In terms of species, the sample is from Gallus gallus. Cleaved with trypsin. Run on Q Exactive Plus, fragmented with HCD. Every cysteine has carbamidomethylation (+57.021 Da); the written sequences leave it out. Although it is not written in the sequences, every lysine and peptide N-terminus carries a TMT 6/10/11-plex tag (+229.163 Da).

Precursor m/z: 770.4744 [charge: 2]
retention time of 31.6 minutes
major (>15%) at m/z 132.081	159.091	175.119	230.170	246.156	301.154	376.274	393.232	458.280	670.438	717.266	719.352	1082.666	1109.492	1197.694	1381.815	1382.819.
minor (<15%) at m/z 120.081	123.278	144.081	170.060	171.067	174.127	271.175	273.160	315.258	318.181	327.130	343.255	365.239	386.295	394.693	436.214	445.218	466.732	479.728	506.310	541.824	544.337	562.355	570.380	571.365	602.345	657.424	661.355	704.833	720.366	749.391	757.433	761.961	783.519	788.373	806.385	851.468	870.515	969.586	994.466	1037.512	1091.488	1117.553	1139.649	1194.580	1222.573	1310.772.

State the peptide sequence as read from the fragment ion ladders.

For precursor m/z 770.4744 and charge 2+: neutral mass 1538.934 Da.

Start at 19.018 (water plus a proton) and follow the y series from the C-terminus:
y1 175.119: +156.101 = R
y(n) 757.433: +582.314 = residues not identified by this step
y(n) 870.515: +113.082 = L/I
y(n) 969.586: +99.071 = V
y(n) 1082.666: +113.080 = L/I
y(n) 1197.694: +115.028 = D
From the last y ion up to MH+: 342.25 = L/I with the terminal +229.16

b series, reading in from the N-terminus, initial value a proton (1.007):
b1 343.255: +342.248 = L/I with the terminal +229.16
b2 458.280: +115.025 = D
b3 571.365: +113.085 = L/I
b4 670.438: +99.073 = V
b5 783.519: +113.081 = L/I
b(n) 1139.649: +356.130 = residues not identified by this step
From the last b ion up to MH+ less water: 382.28 = residues not identified by this step

b 1139.649 plus y 175.119 differs from the neutral mass plus two protons by 226.18 = possibly L/I + L/I

The steps fix LDLVL<356.130><226.18>R, where a mass stands for residues that they leave open. Mass does not tell L from I, so L stands for either.

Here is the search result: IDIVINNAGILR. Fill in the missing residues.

356.130: NNAG, 356.144 by calculation
226.18: IL, 226.168 by calculation
Calculated mass 1538.935 Da; observed 1538.934 Da.

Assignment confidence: 99%
Peaks accounted for:
- y1, 175.119
- y7, 757.433
- y8, 870.515
- y9, 969.586
- y10, 1082.666
- y11, 1197.694
- b1, 343.255
- b2, 458.280
- b3, 571.365
- b4, 670.438
- b5, 783.519
- b9, 1139.649
- y2-NH3, 271.175
- a1, 315.258
- precursor-NH3 2+, 761.961
- whole tag, 230.170
Another precursor seems to contribute: YPGGDSTSDIWI (2+), giving y2 318.181, b5 719.352, b6 806.385, b8 994.466, b9 1109.492, b10 1222.573